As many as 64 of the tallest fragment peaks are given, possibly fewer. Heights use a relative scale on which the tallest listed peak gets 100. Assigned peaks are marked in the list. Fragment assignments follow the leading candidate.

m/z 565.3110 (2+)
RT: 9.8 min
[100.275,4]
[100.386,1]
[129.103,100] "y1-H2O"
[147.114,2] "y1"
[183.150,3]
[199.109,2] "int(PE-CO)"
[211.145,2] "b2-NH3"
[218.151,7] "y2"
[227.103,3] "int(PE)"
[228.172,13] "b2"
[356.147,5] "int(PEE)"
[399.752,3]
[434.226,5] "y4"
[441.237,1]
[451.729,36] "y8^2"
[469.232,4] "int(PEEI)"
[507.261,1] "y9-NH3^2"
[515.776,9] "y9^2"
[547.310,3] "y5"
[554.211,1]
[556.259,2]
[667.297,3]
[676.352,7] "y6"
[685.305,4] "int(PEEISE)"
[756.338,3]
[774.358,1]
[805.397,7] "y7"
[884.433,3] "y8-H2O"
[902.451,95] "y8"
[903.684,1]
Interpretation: VKPEEISEAK
Probability: 0.99
Precursor mass error: +4.2 ppm; Share of listed intensity explained: 93%; Cleavages seen: 8 of 9; Source protein: Histidinol dehydrogenase (hisD, A0A1M6IUS5); Residues: 64-73; Neutral mass: 1128.607 Da; Stretches of unproven order: S7-E8

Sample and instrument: The sample under study is from Desulfofundulus sp. TPOSR. Experimental condition: strain: TPOSR (DSM 110707); genome: GCF_011393055.1; material: cells; treatment: lactate (20 mM) as electron donor; time: mid-exponential phase. Enzyme: trypsin. Instrument: Orbitrap Exploris 480, HCD.